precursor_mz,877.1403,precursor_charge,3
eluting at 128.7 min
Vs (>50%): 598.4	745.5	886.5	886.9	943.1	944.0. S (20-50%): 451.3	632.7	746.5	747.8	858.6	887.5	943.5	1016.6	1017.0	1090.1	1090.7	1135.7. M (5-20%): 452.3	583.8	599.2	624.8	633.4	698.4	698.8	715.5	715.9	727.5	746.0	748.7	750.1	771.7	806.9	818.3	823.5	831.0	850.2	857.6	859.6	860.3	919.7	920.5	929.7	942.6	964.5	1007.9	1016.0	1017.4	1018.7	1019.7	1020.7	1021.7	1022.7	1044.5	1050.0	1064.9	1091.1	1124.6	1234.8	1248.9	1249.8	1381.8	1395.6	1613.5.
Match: [TMTpro]-NLDSNAVMVM[Oxidation]VNYIFFK[TMTpro] (75%); [TMTpro]-NLDSNAVM[Oxidation]VMVNYIFFK[TMTpro] (25%)
Same sequence; the site is what is uncertain.
Neutral mass: 2628.399 Da
Ion assignments (top candidate):
451.3 → y(1)
452.3 → y(1) 13C
598.4 → y(2)
599.2 → y(2) 13C
624.8 → b(9)^2
698.4 → b(10)^2
727.5 → y(3)-H2O
745.5 → y(3)
747.8 → b(11)^2
806.9 → y(10)^2
858.6 → y(4)
859.6 → y(4) 13C
886.5 → b(13)^2
943.1 → b(14)^2
1016.6 → b(15)^2
1021.7 → y(5)
1050.0 → y(15)^2
1090.1 → b(16)^2
1135.7 → y(6)
1234.8 → y(7)
1248.9 → b(9)
1249.8 → b(9) 13C
1381.8 → y(8)
1395.6 → b(10)

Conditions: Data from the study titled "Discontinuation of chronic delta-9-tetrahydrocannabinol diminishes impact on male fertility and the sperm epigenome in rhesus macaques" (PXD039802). The specimen is from Macaca mulatta. Recorded for this sample: run type: fraction series; material: seminal fluid; mixed conditions: pre-THC, moderate THC, heavy THC and post-discontinuation samples plus pooled reference. The protease used was trypsin. Data acquired on Orbitrap Fusion. The fragment scans are low resolution (about ±0.5 m/z).